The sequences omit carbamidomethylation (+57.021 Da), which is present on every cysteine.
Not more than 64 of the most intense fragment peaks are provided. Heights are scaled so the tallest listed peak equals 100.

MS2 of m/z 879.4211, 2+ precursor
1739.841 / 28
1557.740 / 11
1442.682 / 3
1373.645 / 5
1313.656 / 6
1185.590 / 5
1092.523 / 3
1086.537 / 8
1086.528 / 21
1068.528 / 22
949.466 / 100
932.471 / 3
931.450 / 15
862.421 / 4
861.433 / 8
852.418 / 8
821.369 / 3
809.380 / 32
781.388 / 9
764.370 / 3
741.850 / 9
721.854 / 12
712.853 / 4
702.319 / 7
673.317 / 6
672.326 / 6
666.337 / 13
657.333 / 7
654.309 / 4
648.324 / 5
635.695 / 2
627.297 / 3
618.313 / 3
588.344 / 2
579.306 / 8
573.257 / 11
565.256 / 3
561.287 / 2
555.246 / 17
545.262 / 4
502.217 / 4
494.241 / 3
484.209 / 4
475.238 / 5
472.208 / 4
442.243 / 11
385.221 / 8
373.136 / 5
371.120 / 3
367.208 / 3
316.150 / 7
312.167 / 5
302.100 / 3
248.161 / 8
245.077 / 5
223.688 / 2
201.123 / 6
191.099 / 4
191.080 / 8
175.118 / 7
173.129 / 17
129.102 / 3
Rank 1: SLDEGAVHPWSHGHTK
Est. probability: 0.99
Mods: none
Chemical formula: C77H112N24O24
Calculated mass: 1756.8281 Da
Error: -0.3 ppm
Matched intensity: 79%
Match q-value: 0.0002
Protein: UvrABC system protein A (uvrA4, A0ABY3Z8P0)
Protein positions: 365-380
Protein's organism: Streptomyces rimosus
Assignments: 248.161 = y2; 385.221 = y3; 442.243 = y4; 579.306 = y5; 666.337 = y6; 852.418 = y7; 949.466 = y8; 475.238 = y8^2; 1086.528 = y9; 1185.590 = y10; 1313.656 = y12; 657.333 = y12^2; 1442.682 = y13; 721.854 = y13^2; 1557.740 = y14; 201.123 = b2; 316.150 = b3; 502.217 = b5; 573.257 = b6; 672.326 = b7; 809.380 = b8; 1092.523 = b10; 1373.645 = b13; 129.102 = y1-H2O; 367.208 = y3-H2O; 561.287 = y5-H2O; 648.324 = y6-H2O; 931.450 = y8-H2O; 1068.528 = y9-H2O; 712.853 = y13-H2O^2; 484.209 = b5-H2O; 555.246 = b6-H2O; 654.309 = b7-H2O; 173.129 = a2; 545.262 = a6; 781.388 = a8; 245.077 = int DE; 302.100 = int DEG; 373.136 = int DEGA; 565.256 = int PWSHG; 702.319 = int PWSHGH

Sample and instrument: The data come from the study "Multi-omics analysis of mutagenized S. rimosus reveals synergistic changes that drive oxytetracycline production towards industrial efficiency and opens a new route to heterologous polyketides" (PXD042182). Organism of origin: Streptomyces rimosus subsp. rimosus. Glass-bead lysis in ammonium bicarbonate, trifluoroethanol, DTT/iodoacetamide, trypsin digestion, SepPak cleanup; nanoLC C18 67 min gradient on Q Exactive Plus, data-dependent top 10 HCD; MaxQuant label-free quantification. Sample conditions: material: cells. The protease here was trypsin. Where isotope peaks gave a fragment's charge, it was converted to its singly charged m/z.